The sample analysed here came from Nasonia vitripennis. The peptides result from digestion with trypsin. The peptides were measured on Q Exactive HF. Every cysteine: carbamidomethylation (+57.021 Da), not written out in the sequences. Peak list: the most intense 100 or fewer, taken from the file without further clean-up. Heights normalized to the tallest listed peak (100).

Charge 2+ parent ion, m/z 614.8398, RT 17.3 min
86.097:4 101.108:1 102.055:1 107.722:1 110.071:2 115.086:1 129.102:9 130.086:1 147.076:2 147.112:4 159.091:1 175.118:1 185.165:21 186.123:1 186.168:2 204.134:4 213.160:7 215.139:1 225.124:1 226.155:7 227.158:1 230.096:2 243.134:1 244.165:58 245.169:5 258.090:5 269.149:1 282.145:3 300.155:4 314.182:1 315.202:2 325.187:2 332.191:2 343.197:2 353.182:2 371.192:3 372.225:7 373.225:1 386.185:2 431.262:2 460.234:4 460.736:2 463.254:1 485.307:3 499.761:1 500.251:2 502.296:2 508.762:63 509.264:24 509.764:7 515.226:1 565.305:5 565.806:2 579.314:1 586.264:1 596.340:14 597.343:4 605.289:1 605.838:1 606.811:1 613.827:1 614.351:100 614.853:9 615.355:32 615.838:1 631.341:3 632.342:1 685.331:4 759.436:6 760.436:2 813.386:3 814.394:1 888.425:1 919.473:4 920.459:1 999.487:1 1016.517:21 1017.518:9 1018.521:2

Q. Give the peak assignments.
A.
147.112 y1 +K
204.134 y2 +G
332.191 y3 +Q
431.262 y4 +V
502.296 y5 +A
631.341 y6 +E
759.436 y7 +K
919.473 y8 +C
460.234 y8++
1016.517 y9 +P
508.762 y9++
565.305 y10++ +L
213.160 b2 +VL
129.102 y1-H2O
130.086 y1-NH3
186.123 y2-H2O
314.182 y3-H2O
999.487 y9-NH3
499.761 y9-H2O++
500.251 y9-NH3++
185.165 a2
605.838 precursor-H2O++
230.096 PC-CO internal
258.090 PC internal
282.145 EAV-H2O internal
300.155 EAV internal
386.185 PCK internal
515.226 PCKE internal
586.264 PCKEA internal
685.331 PCKEAV internal
86.097 immonium L/I
101.108 immonium K
102.055 immonium E
186.168 a2 iso1
460.736 y8++ iso1
509.264 y9++ iso1
509.764 y9++ iso2
565.806 y10++ iso1
632.342 y6 iso1
760.436 y7 iso1
1017.518 y9 iso1
1018.521 y9 iso2

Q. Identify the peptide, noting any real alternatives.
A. VLPCKEAVQGK, firm, 99%

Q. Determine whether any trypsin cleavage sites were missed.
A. Count: 1. Location: after K5.

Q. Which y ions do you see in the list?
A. y1, y2, y3, y4, y5, y6, y7, y8, y9 and y10.